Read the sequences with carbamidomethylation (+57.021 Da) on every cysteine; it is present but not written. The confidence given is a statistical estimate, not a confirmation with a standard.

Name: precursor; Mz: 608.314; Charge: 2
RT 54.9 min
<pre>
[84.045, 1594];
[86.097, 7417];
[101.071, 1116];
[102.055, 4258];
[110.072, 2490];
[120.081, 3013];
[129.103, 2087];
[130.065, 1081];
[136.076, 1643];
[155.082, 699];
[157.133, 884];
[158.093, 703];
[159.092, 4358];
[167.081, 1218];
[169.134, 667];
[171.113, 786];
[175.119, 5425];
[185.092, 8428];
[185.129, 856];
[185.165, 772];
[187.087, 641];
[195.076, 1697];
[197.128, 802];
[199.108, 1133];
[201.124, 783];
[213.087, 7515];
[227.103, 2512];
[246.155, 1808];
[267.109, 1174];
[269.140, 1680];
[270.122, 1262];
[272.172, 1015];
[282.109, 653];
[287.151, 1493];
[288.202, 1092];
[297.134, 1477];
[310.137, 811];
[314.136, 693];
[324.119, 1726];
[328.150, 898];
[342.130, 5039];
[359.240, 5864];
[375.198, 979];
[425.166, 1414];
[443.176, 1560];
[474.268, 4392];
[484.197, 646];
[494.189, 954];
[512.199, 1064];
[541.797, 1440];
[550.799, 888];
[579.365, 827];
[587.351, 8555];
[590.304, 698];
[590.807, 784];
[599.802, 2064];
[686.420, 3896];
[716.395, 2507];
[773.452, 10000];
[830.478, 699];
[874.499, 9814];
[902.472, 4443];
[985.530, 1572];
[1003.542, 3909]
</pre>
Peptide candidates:
1) DPETSVLDALR (prob. 0.99)
Theoretical neutral mass: 1214.6143 Da
Explained intensity: 70%
Taxon: Frankia alni
Marked peaks:
y1	175.119
y2	288.202
y3	359.240
y4	474.268
y5	587.351
y6	686.420
y7	773.452
y8	874.499
y9	1003.542
y10 2+	550.799
b2	213.087
b3	342.130
b4	443.176
y1-NH3	158.093
y9-H2O	985.530
y10-H2O 2+	541.797
b2-H2O	195.076
b3-H2O	324.119
b4-H2O	425.166
b5-H2O	512.199
a2	185.092
a3	314.136
p-NH3 2+	599.802
int AL-CO	157.133
int AL	185.129
int PE-CO	199.108
int PE	227.103
int PET	328.150
imm E-H2O	84.045
imm L/I	86.097
imm E	102.055

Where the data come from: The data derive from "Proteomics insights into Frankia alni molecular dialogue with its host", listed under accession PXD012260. Material from Frankia alni ACN14a was analysed. Sample details: strain: ACN14a. Enzyme: trypsin. Data were collected on Q Exactive.